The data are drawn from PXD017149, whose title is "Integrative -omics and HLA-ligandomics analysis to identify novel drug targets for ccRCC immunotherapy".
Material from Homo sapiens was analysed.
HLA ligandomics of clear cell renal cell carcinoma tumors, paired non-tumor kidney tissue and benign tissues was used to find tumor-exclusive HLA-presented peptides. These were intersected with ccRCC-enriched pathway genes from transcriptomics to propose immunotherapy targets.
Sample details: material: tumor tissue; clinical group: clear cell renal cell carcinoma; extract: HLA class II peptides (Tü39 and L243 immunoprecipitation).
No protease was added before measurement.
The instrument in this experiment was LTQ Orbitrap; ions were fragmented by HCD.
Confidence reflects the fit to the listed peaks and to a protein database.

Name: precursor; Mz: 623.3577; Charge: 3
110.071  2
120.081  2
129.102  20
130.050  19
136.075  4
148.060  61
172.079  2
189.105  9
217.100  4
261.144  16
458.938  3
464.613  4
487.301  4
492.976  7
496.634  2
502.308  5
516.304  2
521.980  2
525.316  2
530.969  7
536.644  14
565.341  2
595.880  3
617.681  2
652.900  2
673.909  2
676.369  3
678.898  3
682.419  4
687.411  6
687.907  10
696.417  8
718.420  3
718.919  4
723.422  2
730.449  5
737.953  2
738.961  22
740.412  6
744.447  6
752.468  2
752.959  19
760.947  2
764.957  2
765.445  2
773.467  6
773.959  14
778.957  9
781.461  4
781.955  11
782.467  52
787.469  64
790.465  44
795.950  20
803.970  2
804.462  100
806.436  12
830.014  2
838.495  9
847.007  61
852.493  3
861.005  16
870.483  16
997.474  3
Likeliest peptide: KKLRVFVYRNSLCIE
Reliability: 99%
PTMs: none
Mass error: +0.6 ppm
Order not fixed by the main ion series: L3-V7, Y8-R9
Identified fragments:
120.08  imm F
129.10  b2++
130.05  y1-H2O
136.08  imm Y
148.06  y1
189.11  LC-CO internal
217.10  LC internal
261.14  y2
595.88  b9++
617.68  precursor-NH3+++
652.90  b10++
687.41  b11-H2O++
687.91  b11-NH3++
696.42  b11++
744.45  b12-NH3++
752.96  b12++
795.95  b13-NH3++
804.46  b13++
806.44  y13++
852.49  b14-NH3++
861.01  b14++
870.48  y14++
997.47  y8